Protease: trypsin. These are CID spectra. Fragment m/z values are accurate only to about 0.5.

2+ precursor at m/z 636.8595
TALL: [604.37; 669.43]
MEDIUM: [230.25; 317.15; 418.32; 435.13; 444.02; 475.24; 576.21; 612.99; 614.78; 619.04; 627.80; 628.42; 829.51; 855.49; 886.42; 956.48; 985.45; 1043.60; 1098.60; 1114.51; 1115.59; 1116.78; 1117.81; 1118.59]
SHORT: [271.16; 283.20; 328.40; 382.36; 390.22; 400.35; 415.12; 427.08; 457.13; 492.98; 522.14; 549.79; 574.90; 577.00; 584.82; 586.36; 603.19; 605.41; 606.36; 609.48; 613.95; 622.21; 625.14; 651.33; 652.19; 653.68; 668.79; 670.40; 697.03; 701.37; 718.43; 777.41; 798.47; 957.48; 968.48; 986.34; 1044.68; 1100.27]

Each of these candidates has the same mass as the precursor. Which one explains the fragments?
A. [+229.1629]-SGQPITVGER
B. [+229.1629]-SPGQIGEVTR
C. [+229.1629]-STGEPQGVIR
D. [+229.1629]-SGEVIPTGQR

It is C, [+229.1629]-STGEPQGVIR.

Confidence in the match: near certain
Ion assignments: 271.16 (y2-NH3), 317.15 (b1), 390.22 (a2), 418.32 (b2), 475.24 (b3), 576.21 (a4), 586.36 (b4-H2O), 604.37 (b4), 605.41 (b4 isotope), 627.80 (precursor-H2O^2+), 651.33 (y6-H2O), 669.43 (y6), 670.40 (y6 isotope), 701.37 (b5), 798.47 (y7), 829.51 (b6), 855.49 (y8), 886.42 (b7), 956.48 (y9), 968.48 (b8-NH3), 985.45 (b8), 986.34 (b8 isotope), 1098.60 (b9)